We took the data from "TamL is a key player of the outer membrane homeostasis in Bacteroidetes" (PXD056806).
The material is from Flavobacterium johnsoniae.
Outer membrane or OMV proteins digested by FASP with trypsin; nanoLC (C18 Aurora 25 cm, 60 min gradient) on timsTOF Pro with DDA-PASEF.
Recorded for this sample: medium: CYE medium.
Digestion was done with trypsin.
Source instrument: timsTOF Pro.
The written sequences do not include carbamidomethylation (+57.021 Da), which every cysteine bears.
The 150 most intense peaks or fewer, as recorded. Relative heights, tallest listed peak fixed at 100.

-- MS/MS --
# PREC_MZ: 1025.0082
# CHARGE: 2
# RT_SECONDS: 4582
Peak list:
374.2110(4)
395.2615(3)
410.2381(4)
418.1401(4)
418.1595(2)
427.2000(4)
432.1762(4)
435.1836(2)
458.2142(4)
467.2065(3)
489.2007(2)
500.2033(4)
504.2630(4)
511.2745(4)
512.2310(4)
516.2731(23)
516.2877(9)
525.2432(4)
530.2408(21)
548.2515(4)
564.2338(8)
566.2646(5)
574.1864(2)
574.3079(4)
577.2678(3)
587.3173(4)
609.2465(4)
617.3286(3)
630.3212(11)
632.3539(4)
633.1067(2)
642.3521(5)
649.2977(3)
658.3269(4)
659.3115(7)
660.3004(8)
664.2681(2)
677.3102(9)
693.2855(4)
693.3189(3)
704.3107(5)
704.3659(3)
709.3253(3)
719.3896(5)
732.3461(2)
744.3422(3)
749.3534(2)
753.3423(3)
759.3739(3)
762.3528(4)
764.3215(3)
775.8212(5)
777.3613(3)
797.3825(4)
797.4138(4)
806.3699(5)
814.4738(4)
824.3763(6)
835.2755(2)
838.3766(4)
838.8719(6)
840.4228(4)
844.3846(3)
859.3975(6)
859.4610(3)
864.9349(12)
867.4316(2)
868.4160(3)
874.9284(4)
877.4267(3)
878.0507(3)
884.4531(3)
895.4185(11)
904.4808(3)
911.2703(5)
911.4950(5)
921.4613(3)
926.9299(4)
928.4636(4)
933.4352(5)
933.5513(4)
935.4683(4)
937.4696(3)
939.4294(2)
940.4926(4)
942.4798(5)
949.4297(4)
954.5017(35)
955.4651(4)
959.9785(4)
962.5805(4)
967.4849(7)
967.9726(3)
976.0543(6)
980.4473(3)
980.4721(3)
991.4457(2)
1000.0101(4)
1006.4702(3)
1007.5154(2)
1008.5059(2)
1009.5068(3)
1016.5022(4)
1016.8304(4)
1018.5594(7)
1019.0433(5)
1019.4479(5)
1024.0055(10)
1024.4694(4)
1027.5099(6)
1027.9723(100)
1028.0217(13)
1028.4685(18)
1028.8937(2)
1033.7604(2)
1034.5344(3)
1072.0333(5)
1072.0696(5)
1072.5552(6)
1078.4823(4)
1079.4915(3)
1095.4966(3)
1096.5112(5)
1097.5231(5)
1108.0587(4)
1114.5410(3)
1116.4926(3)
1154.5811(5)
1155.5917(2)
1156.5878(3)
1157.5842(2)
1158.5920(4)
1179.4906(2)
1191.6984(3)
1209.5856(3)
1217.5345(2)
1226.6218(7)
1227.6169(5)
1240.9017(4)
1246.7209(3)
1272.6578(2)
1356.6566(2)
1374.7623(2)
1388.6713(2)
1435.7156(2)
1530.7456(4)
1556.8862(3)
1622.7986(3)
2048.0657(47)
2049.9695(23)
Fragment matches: 516.2731 [y5], 630.3212 [y6], 954.5017 [y9], 1154.5811 [y11], 530.2408 [b5], 677.3102 [b6], 824.3763 [b7], 895.4185 [b8], 1095.4966 [b10], 840.4228 [y8-NH3], 937.4696 [y9-NH3], 1007.5154 [y10-H2O], 1008.5059 [y10-NH3], 504.2630 [y10-H2O^2], 980.4721 [y18-H2O^2], 512.2310 [b5-H2O], 659.3115 [b6-H2O], 806.3699 [b7-H2O], 1006.4702 [b9-H2O], 1016.5022 [precursor-NH3^2], 1155.5917 [y11 M+1]
Top hit: ADLETFFAEAPNLNPNASK
Posterior probability: 90%
Formula: C91H137N23O31 | Theoretical neutral mass: 2047.9851 Da | Backbone bonds with an ion: 7 of 18 | From protein: DUF2200 domain-containing protein (SAMN05444388_110156, A0A1M5SVJ3) | Residues: 54-72 | Measured neutral mass: 2048.002 Da | Order taken from the database: A1-T5, E9-A10, P11-L13, P15-K19